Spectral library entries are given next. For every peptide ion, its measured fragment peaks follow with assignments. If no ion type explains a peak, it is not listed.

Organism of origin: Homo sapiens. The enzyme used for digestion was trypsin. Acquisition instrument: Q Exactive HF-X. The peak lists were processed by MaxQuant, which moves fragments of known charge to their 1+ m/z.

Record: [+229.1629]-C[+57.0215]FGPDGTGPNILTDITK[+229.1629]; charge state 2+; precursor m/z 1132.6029
x:2264.207; rel:598; id:precursor | x:1727.939; rel:47; id:y15 | x:1674.802; rel:116; id:b14 | x:1670.919; rel:32; id:y14 | x:1458.840; rel:170; id:y12 | x:1458.723; rel:41; id:b12 |
x:1345.644; rel:120; id:b11 | x:1317.647; rel:66; id:a11 | x:1300.773; rel:147; id:y10 | x:1243.750; rel:109; id:y9 | x:1232.558; rel:142; id:b10 | x:1214.545; rel:28; id:b10-H2O |
x:1032.654; rel:59; id:y7 | x:1021.463; rel:155; id:b8 | x:1003.453; rel:46; id:b8-H2O | x:964.442; rel:195; id:b7 | x:936.447; rel:106; id:a7 | x:919.569; rel:239; id:y6 |
x:863.394; rel:114; id:b6 | x:806.484; rel:266; id:y5 | x:806.373; rel:799; id:b5 | x:705.436; rel:190; id:y4 | x:594.292; rel:320; id:b3 | x:590.409; rel:537; id:y3 |
x:566.298; rel:29; id:a3 | x:537.271; rel:318; id:b2 | x:509.275; rel:180; id:a2 | x:477.325; rel:428; id:y2 | x:390.202; rel:662; id:b1 | x:382.209; rel:25; id:int GPNI |
x:376.277; rel:493; id:y1 | x:362.207; rel:281; id:a1 | x:325.188; rel:44; id:int PNI | x:270.109; rel:37; id:int GPD | x:269.125; rel:41; id:int GPN | x:230.171; rel:999; id:intact tag |
x:212.103; rel:62; id:int PN
Confidence: secure, 99%